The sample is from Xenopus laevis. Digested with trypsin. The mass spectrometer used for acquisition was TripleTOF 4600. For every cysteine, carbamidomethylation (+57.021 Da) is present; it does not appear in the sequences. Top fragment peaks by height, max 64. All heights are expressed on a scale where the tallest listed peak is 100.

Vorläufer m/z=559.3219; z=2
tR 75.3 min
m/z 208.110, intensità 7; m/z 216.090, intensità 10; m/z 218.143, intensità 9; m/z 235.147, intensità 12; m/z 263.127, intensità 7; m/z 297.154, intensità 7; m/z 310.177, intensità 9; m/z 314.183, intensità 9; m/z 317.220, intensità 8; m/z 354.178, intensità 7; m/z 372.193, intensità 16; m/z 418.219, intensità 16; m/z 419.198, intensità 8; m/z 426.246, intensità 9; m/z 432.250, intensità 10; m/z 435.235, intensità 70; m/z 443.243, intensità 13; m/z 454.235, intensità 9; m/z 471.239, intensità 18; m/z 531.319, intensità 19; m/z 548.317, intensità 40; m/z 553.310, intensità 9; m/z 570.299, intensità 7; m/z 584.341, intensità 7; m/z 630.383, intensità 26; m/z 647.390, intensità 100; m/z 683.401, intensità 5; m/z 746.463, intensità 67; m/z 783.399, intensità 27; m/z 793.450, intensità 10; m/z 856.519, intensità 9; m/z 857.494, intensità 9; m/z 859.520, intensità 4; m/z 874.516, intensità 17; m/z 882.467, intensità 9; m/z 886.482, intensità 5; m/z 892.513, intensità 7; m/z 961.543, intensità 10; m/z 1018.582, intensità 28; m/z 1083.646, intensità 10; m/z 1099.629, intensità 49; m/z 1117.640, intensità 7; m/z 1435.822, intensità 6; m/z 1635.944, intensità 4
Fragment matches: 435.24 y3, 548.32 y4, 647.39 y5, 746.46 y6, 874.52 y7, 961.54 y8, 1018.58 y9, 372.19 b4, 683.40 b7, 857.49 y7-NH3, 354.18 b4-H2O, 454.24 b5-NH3, 1117.64 p
Possible identities: {"VGSQVVIPYR": 0.99}
PTMs: none
Formula: C51H84N14O14
Precursor mass error: +0.1 ppm
Bond coverage: 7 of 9
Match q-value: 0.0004
Neutral mass: 1116.629 Da
Order not fixed by the main ion series: P8-R10